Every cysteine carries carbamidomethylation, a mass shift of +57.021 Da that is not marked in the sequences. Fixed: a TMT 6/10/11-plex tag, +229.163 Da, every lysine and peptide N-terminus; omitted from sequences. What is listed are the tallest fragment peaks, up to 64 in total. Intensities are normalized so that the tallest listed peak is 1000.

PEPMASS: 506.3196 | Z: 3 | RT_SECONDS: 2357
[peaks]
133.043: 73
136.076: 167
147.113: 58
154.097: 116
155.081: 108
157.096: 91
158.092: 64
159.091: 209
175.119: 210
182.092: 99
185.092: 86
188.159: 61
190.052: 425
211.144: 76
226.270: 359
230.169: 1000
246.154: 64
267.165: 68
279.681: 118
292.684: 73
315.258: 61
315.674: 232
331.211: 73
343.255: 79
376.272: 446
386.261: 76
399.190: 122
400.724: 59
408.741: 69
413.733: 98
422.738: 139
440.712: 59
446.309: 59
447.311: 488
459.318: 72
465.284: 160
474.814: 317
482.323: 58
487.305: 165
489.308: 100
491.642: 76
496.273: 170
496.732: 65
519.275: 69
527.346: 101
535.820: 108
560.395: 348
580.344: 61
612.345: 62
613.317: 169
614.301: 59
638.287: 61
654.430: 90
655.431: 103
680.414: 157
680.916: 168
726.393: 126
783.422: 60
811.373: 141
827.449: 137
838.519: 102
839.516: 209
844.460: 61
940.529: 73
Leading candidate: ERDLTILAK
Reliability: highly likely
Calculated monoisotopic mass: 1515.9390 Da; Precursor error: -1.4 ppm; Intensity explained: 38%; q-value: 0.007; From protein: Centrosomal protein of 78 kDa (CEP78, Q5JTW2); Location: 134-142; Neutral mass: 1515.937 Da
Peak annotations: tag ion (230.169), y2 (447.311), y1 (376.272), y3 (560.395), b3^2 (315.674), b3-NH3 (613.317), b5^2 (422.738), b5-NH3 (827.449), b4-NH3 (726.393), b7^2 (535.820), b5-H2O^2 (413.733), b6-NH3 (940.529), a1 (331.211), b5 (844.460)

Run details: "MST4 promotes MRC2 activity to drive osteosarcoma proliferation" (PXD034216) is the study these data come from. The sample was taken from Homo sapiens. Conditions of this sample: strain: SaOS-2; material: osteosarcoma cells; tmt mix: MST4 overexpression and empty vector control, three replicates each. Digestion enzyme: trypsin. Data were collected with HCD fragmentation on Orbitrap Fusion.